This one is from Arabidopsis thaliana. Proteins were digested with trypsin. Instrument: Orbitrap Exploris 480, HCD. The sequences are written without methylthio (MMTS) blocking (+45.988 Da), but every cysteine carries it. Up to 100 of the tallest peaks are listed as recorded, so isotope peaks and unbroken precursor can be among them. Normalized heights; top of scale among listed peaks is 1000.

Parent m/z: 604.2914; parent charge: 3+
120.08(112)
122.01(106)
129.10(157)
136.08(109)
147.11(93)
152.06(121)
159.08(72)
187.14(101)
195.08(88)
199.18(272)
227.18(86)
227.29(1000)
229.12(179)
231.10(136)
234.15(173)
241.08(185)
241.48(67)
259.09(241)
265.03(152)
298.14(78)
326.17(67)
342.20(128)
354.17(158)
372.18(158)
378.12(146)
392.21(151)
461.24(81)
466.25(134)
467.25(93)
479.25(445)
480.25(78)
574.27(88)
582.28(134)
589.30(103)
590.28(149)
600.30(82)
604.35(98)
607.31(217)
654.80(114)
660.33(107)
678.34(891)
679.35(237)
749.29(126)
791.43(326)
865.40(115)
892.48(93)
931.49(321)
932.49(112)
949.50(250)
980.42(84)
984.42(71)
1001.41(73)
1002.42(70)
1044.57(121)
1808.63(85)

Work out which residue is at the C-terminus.
Lysine, K.

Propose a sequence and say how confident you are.
EELIDCLGTIAQSGTSK
Estimated probability: 0.99

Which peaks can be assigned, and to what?
129.10 [y1-H2O], 147.11 [y1], 159.08 [GT internal], 199.18 [LI-CO internal], 227.18 [LI internal], 229.12 [ID internal], 231.10 [a2], 234.15 [y2], 241.08 [b2-H2O], 259.09 [b2], 265.03 [DC internal], 342.20 [LID internal], 354.17 [b3-H2O], 372.18 [b3], 378.12 [IDC internal], 392.21 [y4], 461.24 [y5-H2O], 466.25 [y10-H2O(2+)], 479.25 [y5], 480.25 [y5 M+1], 582.28 [b5-H2O], 589.30 [y6-H2O], 590.28 [y6-NH3], 607.31 [y6], 654.80 [y13-H2O(2+)], 660.33 [y7-H2O], 678.34 [y7], 679.35 [y7 M+1], 749.29 [b6], 791.43 [y8], 931.49 [y10-H2O], 949.50 [y10], 1044.57 [y11-H2O]

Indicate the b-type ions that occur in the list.
b2, b3 and b6.

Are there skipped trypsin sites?
Count: 0.

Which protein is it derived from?
Heat shock protein 90-5, chloroplastic (HSP90-5, Q9SIF2), residues 160 to 176; number of other genes with the same peptide: 1.

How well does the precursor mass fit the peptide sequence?
The calculated m/z comes out at 604.2902, for an error of +1.9 ppm.